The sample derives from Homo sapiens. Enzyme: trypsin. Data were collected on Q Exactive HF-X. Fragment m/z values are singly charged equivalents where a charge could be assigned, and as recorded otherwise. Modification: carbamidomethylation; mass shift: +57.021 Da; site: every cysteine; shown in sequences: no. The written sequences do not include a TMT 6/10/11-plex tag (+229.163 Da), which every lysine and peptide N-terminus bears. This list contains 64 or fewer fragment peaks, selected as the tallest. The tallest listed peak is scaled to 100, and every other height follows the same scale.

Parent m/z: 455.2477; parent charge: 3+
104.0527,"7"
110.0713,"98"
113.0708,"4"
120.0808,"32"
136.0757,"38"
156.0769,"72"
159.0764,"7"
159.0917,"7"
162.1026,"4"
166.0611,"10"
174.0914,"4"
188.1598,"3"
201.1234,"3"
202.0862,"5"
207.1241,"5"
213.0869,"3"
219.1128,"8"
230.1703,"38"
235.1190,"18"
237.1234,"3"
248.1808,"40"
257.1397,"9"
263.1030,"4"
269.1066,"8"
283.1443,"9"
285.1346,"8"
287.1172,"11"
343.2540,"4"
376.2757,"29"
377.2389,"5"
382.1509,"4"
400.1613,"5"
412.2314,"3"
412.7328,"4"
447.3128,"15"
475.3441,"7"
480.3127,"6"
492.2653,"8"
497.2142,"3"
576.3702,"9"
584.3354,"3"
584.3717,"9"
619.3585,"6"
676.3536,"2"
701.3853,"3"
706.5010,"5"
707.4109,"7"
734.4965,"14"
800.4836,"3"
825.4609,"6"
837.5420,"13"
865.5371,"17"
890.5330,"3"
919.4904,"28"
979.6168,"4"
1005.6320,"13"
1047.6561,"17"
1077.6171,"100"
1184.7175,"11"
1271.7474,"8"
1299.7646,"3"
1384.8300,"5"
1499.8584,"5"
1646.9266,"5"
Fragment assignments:
104.0527,imm. M
110.0713,imm. H
120.0808,imm. F
156.0769,y1
213.0869,internal PD
230.1703,cleaved tag
269.1066,y2-H2O
287.1172,y2
377.2389,b1
701.3853,internal KMPD
706.5010,a2
734.4965,b2
837.5420,a3
865.5371,b3
1077.6171,b5
First choice: FKMPDMH
Confidence: probable, 95%
Elemental formula: C56[13C]8H100N12[15N]2O14S2 | Theoretical neutral mass: 1362.7194 Da | Error: +1.4 ppm | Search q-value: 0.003 | Taxon: Homo sapiens | Observed mass: 1362.721 Da | Residues the ladder does not order: P4-D5